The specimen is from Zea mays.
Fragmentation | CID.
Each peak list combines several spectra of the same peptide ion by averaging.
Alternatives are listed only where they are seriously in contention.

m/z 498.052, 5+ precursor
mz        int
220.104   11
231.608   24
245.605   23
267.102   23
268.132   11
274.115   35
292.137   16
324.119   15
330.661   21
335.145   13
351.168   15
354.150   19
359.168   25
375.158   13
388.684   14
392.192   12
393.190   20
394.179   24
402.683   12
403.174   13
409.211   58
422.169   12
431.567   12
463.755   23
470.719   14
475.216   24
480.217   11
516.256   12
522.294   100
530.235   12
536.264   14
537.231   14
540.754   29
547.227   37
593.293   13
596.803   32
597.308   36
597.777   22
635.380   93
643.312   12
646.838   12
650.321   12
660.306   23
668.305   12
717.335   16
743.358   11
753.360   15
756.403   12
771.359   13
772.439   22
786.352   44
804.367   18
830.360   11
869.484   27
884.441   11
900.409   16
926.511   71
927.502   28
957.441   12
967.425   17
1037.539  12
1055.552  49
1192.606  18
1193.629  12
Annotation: 409.211: y3 +SFR, 522.294: y4 +I, 635.380: y5 +L, 772.439: y6 +H, 869.484: y7 +P, 926.511: y8 +G, 463.755: y8 2+, 1055.552: y9 +E, 1192.606: y10 +H, 596.803: y10 2+, 245.605: b5 2+, 547.227: b6 +G, 274.115: b6 2+, 660.306: b7 +I, 330.661: b7 2+, 717.335: b8 +G, 359.168: b8 2+, 804.367: b9 +S, 402.683: b9 2+, 967.425: b10 +Y, 540.754: b11 2+ +L, 771.359: b22 3+, 392.192: y3-NH3, 1037.539: y9-H2O, 335.145: b4-H2O, 786.352: b9-H2O, 475.216: b10-H2O 2+, 268.132: a3, 267.102: internal HE, 292.137: internal GPH, 324.119: internal HEG, 597.308: y10 2+ 13C, 927.502: y8 13C, 1193.629: y10 13C
Candidates:
  HGTGHGIGSYLN(+0.98)VHEGPHLISFR (very strong)
Modified residues: deamidation on N12
Molecular formula: C111H164N34O32
Matched intensity: 70%
Bond coverage: 16 of 22
Order not shown by the fragments: H1-H5, N12-V13, S21-F22